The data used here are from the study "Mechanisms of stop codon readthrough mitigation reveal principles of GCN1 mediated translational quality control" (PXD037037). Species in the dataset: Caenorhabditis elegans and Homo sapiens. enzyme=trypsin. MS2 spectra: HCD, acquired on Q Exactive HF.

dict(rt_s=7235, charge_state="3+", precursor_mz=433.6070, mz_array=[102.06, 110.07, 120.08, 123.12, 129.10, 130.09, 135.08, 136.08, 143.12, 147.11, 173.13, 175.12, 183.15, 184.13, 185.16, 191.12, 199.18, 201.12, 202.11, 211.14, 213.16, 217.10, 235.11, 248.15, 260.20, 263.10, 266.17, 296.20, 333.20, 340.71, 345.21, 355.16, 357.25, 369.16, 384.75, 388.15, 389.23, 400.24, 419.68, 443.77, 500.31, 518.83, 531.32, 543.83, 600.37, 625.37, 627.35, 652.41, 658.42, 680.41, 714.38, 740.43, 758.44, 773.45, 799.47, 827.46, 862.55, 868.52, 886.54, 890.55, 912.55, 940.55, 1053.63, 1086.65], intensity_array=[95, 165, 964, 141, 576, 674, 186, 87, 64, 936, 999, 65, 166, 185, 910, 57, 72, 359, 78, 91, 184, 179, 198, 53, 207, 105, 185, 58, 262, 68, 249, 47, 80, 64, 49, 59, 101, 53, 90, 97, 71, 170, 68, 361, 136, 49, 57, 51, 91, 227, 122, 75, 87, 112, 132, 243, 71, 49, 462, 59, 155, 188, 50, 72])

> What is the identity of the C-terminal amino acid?
Lysine (K).

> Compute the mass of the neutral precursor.
Mass (neutral) 1297.799 Da, computed as (m/z − 1.00728) × 3.

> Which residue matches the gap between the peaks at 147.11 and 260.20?
Delta = 113.09; match: leucine or isoleucine (L/I) (residue mass 113.08).

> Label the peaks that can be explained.
  147.11 y1
  260.20 y2
  658.42 y5
  773.45 y6
  886.54 y7
  443.77 y7 2+
  500.31 y8 2+
  1086.65 y9
  543.83 y9 2+
  600.37 y10 2+
  213.16 b2
  129.10 y1-H2O
  130.09 y1-NH3
  868.52 y7-H2O
  185.16 a2
  102.06 immonium E

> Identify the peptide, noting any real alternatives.
VLSILDRELLK
Certainty: very high, 99%
Close rivals: none